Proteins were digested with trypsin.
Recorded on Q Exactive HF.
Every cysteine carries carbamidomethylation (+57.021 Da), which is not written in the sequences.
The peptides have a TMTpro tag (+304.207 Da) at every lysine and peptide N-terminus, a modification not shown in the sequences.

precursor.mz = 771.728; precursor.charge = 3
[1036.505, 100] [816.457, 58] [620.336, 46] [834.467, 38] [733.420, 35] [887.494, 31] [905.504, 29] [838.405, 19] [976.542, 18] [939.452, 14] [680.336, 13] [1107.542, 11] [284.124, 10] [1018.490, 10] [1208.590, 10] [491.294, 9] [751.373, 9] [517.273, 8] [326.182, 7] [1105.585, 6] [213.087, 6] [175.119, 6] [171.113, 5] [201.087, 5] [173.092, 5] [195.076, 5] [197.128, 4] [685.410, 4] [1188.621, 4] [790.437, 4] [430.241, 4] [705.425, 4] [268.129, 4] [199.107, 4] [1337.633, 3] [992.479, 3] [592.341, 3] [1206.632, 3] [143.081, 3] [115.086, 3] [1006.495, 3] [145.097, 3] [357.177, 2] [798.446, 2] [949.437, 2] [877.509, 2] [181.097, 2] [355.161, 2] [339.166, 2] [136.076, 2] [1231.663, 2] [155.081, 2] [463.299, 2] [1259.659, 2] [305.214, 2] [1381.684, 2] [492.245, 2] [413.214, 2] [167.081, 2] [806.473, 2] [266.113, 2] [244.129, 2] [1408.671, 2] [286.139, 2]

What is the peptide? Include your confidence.
WEITAAETAPTSAYSSPAR [99%]

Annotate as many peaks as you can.
115.086	internal AA-CO
136.076	immonium Y
143.081	internal AA
145.097	internal TA-CO
155.081	internal TA-H2O
171.113	internal PT-CO
173.092	internal TA
175.119	y1
181.097	internal PT-H2O
199.107	internal PT
201.087	internal AE
244.129	internal TAA
268.129	internal PTS-H2O
286.139	internal PTS
305.214	whole tag
326.182	y3-NH3
357.177	internal APTS
413.214	y4-NH3
430.241	y4
463.299	a1
491.294	b1
517.273	y5
592.341	a2
620.336	b2
680.336	y6
705.425	a3
733.420	b3
751.373	y7
806.473	a4
816.457	b4-H2O
834.467	b4
838.405	y8
877.509	a5
887.494	b5-H2O
905.504	b5
939.452	y9
976.542	b6
1018.490	y10-H2O
1036.505	y10
1105.585	b7
1107.542	y11
1188.621	b8-H2O
1206.632	b8
1208.590	y12
1259.659	b9-H2O
1337.633	y13
1408.671	y14

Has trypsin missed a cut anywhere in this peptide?
Missed cleavages: none.

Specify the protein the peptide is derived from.
Heat shock 70 kDa protein 12A (Hspa12a, A0A8I6A691), residues 25 to 43.

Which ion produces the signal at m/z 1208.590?
m/z 1208.590 is identified as y12, representing the last 12 residues (TAPTSAYSSPAR), charge 1+.